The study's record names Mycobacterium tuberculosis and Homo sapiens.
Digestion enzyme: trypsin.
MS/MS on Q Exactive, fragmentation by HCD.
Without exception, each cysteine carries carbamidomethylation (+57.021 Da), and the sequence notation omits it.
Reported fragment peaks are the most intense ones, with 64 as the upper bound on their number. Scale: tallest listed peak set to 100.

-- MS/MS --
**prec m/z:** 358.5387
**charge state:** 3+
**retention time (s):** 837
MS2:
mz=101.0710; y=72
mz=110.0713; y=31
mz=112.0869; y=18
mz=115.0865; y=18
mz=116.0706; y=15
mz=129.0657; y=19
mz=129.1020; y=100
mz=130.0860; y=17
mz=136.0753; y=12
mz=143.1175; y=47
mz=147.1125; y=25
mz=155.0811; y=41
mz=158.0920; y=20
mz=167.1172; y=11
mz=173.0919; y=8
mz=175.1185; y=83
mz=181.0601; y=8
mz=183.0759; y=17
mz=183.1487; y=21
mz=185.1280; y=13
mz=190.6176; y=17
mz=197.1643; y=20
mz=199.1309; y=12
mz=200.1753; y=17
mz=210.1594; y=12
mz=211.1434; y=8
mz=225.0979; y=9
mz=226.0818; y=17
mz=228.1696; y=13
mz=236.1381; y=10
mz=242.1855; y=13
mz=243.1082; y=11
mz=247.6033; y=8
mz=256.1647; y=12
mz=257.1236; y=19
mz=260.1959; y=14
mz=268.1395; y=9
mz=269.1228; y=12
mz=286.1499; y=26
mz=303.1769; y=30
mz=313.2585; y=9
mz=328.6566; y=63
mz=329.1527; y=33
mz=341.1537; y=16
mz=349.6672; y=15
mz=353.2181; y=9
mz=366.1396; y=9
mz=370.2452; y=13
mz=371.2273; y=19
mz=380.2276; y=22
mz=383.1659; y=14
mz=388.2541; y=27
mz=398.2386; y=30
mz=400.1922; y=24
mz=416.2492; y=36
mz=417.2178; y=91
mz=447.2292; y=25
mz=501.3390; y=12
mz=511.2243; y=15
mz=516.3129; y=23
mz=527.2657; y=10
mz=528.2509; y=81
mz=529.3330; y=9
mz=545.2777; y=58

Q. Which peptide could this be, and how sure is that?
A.
1. KVSTLQNQR, 0.99

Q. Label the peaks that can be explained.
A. 101.0710 [imm(Q)], 112.0869 [imm(R-NH3)], 158.0920 [y1-NH3], 175.1185 [y1], 200.1753 [a2], 210.1594 [b2-H2O], 211.1434 [b2-NH3], 228.1696 [b2], 256.1647 [b5-H2O^2], 286.1499 [y2-NH3], 303.1769 [y2], 388.2541 [a4], 398.2386 [b4-H2O], 400.1922 [y3-NH3], 416.2492 [b4], 417.2178 [y3], 501.3390 [a5], 527.2657 [y4-H2O], 528.2509 [y4-NH3], 529.3330 [b5], 545.2777 [y4]

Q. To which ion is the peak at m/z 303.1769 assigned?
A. m/z 303.1769 is assigned as y2, that is, the last 2 residues (QR), charge 1+.